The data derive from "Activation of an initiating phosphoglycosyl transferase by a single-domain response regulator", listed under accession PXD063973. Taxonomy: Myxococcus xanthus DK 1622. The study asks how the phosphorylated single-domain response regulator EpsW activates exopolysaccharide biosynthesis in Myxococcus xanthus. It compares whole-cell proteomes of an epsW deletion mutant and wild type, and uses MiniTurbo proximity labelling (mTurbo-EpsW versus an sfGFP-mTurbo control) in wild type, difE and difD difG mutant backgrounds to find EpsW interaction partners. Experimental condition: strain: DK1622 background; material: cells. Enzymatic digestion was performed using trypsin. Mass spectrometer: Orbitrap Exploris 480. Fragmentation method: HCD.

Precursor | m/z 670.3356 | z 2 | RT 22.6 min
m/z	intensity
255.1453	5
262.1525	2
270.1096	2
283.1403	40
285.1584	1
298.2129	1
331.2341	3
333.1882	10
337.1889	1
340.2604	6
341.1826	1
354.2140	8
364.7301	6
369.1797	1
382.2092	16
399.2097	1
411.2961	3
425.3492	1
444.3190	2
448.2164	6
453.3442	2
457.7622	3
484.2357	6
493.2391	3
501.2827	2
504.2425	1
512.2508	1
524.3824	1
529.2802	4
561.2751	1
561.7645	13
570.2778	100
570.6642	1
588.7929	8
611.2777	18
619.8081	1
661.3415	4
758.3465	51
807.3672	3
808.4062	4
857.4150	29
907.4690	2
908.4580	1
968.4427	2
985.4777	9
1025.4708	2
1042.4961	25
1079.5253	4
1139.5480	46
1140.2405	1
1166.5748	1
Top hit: TVPGQVFYDASR
Match confidence: 99%
Modified residues: none
Chemical formula: C60H90N16O19
Matched intensity: 82%
From protein: Mutual gliding-motility protein MglA (mglA, Q1DB04)
Protein positions: 78-89
Termini: one end was not made by the enzyme
Stretches of unproven order: S11-R12
Marked peaks:
ion	m/z
y2 +SR	262.15
y3 +A	333.19
y4 +D	448.22
y5 +Y	611.28
y6 +F	758.35
y7 +V	857.42
y8 +Q	985.48
y8²⁺	493.24
y9 +G	1042.50
y10 +P	1139.55
y10²⁺	570.28
y11²⁺ +V	619.81
y8-NH3	968.44
y8-H2O²⁺	484.24
y9-NH3	1025.47
y10-H2O²⁺	561.28
y10-NH3²⁺	561.76
b4-H2O	337.19
internal-PGQ	283.14
internal-GQV	285.16
internal-VPGQ	382.21
internal-PGQVF	529.28